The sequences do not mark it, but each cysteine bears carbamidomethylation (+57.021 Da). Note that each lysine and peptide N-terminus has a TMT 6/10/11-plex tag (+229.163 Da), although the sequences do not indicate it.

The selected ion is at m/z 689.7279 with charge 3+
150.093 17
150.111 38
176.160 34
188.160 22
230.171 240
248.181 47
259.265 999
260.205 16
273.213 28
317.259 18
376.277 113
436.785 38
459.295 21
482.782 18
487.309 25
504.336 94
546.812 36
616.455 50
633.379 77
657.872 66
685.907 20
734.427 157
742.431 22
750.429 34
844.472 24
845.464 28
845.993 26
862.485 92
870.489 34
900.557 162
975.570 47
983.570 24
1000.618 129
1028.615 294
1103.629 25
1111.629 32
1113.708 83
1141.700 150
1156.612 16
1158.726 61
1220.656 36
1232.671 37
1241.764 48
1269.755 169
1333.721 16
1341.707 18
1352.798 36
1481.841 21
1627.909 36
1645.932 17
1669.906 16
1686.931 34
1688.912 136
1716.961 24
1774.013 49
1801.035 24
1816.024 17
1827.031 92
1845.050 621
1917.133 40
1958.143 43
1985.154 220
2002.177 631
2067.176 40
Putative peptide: M(+15.99)KTEQLQTEQK (high, 90%)
Mods: oxidation on M1
Chemical formula: C80[13C]12H158N19[15N]3O28S
Mass error: -1.5 ppm
Explained intensity: 32%
Bond coverage: 10 of 10
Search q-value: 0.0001
Organism: Bacillus subtilis
Order taken from the database: none
Fragment ions: {"1028.615": "b5-CH4SO", "230.171": "intact tag", "1269.755": "b7-CH4SO", "900.557": "b4-CH4SO", "734.427": "y4", "1141.700": "b6-CH4SO", "376.277": "y1", "504.336": "y2", "862.485": "y5", "633.379": "y3", "975.570": "y6", "2067.176": "p", "1232.671": "y8", "546.812": "b5++", "1627.909": "b10-CH4SO", "845.464": "y5-NH3", "845.993": "y10++", "487.309": "y2-NH3", "1103.629": "y7", "844.472": "y5-H2O", "482.782": "b4++", "1333.721": "y9"}

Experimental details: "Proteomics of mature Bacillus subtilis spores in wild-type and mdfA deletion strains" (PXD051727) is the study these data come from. The sample derives from Bacillus subtilis PY79. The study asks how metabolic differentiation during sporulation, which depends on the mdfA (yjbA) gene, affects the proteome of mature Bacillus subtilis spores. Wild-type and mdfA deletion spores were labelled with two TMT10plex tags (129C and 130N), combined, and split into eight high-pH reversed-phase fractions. Sample conditions: strain: PY79; material: mature spores; extract: high pH reversed-phase peptide fraction; fraction: 4. Digested with trypsin. For these measurements the instrument was Orbitrap Fusion.